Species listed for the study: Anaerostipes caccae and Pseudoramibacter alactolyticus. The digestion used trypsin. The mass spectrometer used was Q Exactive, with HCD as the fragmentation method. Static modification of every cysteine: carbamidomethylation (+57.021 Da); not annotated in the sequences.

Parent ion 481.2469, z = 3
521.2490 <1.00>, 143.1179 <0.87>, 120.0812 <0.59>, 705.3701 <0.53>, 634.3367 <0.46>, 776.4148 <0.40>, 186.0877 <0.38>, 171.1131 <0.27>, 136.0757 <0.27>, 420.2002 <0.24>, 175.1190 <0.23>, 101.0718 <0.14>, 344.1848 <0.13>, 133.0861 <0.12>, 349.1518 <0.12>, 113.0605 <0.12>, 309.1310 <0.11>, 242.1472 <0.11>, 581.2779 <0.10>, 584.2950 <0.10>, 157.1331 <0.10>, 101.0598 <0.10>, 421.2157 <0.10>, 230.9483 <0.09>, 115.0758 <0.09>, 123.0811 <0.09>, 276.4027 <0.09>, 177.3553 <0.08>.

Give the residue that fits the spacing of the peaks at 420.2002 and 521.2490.
The gap is 101.0488, which matches threonine (T), residue mass 101.0477.

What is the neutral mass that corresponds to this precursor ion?
1440.719 Da [(m/z − 1.00728) × 3].

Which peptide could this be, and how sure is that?
GLGQYFAALTNMR - high, 99%

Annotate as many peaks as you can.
{"101.0718": "immonium Q", "120.0812": "immonium F", "136.0757": "immonium Y", "143.1179": "a2", "171.1131": "b2", "175.1190": "y1", "186.0877": "int(GQ)", "344.1848": "y6-H2O(2+)", "349.1518": "int(GQY)", "420.2002": "y3", "521.2490": "y4", "634.3367": "y5", "705.3701": "y6", "776.4148": "y7"}

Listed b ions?
b2.

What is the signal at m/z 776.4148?
m/z 776.4148 corresponds to y7, i.e. the last 7 residues (AALTNMR), charge 1+.